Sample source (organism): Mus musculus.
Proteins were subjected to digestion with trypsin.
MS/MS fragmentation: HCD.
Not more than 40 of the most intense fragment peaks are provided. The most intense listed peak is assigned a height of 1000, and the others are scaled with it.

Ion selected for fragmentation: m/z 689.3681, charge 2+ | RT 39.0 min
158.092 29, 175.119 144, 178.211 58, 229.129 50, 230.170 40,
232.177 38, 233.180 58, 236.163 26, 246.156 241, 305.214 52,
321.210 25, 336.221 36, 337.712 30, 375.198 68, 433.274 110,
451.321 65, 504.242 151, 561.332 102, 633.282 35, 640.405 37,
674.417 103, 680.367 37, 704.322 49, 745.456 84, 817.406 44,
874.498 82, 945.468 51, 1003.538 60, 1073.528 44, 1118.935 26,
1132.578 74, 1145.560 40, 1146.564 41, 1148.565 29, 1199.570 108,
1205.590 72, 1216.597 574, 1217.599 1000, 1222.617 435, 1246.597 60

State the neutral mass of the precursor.
Evaluating 2 × (m/z − 1.00728) gives 1376.722 Da.

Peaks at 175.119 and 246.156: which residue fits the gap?
The residue matching the gap of 71.037 is alanine (A), residue mass 71.037.

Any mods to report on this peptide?
Affirmative: a TMTpro tag on the N-terminus.

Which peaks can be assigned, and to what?
- y1 +R, 175.12
- y2 +A, 246.16
- y3 +E, 375.20
- y4 +E, 504.24
- y5 +E, 633.28
- y6 +A, 704.32
- y7 +L, 817.41
- y8 +Q, 945.47
- b1 +(tmtpro)-Q, 433.27
- b2 +Q, 561.33
- b3 +L, 674.42
- b4 +A, 745.46
- b5 +E, 874.50
- b6 +E, 1003.54
- b7 +E, 1132.58
- y1-17, 158.09
- y2-17, 229.13
- p-18^2+, 680.37
- whole tag, 305.21

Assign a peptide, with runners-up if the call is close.
(tmtpro)-QQLAEEEAR
Reliability: 0.99

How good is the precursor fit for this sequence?
By calculation the m/z is 689.3683, which means an error of -0.3 ppm.

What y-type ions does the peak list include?
y1, y2, y3, y4, y5, y6, y7 and y8.

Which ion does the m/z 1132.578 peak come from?
The ion b7 accounts for m/z 1132.578: the first 7 residues (QQLAEEE), charge 1+.